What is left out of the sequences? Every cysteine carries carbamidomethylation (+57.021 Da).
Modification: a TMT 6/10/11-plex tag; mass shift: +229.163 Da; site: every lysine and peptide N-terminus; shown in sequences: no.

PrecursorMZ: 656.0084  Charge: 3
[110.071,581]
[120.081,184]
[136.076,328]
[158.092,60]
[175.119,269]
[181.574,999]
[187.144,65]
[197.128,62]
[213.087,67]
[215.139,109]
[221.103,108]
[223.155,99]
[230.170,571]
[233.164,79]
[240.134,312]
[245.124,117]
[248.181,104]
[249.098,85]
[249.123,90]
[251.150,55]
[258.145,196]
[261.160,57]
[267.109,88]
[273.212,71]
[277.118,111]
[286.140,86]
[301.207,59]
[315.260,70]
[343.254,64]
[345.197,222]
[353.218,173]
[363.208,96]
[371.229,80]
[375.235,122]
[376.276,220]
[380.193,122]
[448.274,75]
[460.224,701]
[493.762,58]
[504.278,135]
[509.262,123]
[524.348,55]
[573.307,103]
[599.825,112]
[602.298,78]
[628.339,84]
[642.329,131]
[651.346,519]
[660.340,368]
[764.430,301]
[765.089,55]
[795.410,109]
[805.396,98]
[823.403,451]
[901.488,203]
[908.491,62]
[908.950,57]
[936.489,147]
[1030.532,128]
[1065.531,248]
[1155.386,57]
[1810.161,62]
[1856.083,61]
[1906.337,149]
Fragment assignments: 110.071 is immonium H, 120.081 is immonium F, 136.076 is immonium Y, 158.092 is y(1)-NH3, 175.119 is y(1), 223.155 is int HI-CO, 230.170 is tag ion, 233.164 is int IF-CO, 245.124 is y(2)-NH3, 249.098 is int EH-H2O, 249.123 is int FE-CO, 251.150 is int HI, 261.160 is int IF, 267.109 is int EH, 277.118 is int FE, 345.197 is b(1), 375.235 is y(3), 380.193 is int IEH, 460.224 is b(2), 504.278 is y(4), 573.307 is b(3), 642.329 is b(4)-H2O, 651.346 is y(5), 660.340 is b(4), 764.430 is y(6), 795.410 is a(5), 805.396 is b(5)-H2O, 823.403 is b(5), 901.488 is y(7), 908.491 is a(6), 936.489 is b(6), 1030.532 is y(8), 1065.531 is b(7)
Proposed sequence: DN[+0.9840]LSYIEHIFEISR
Match confidence: firm, 99%
PTMs: deamidation on N2 | Molecular formula: C86[13C]4H137N20[15N]O28 | Theoretical neutral mass: 1965.0046 Da | Mass error: -0.6 ppm | Intensity explained: 64% | Bond coverage: 12 of 13 | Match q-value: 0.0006 | Precursor neutral mass: 1965.003 Da | Order not shown by the fragments: I12-S13

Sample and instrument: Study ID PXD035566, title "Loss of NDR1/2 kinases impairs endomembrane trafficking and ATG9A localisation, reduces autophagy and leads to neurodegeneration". The analysed material came from Mus musculus. The sample: strain: C57BL/6J background; material: hippocampus; time: postnatal day 20; extract: total proteome (phospho-enrichment flow-through), high-pH reversed-phase fraction; tmt mix: 5 control and 5 Ndr1/2 double knockout hippocampi; fraction: high-pH fraction 4. Proteolytic enzyme: trypsin. Precursors were fragmented using HCD; instrument: Orbitrap Eclipse.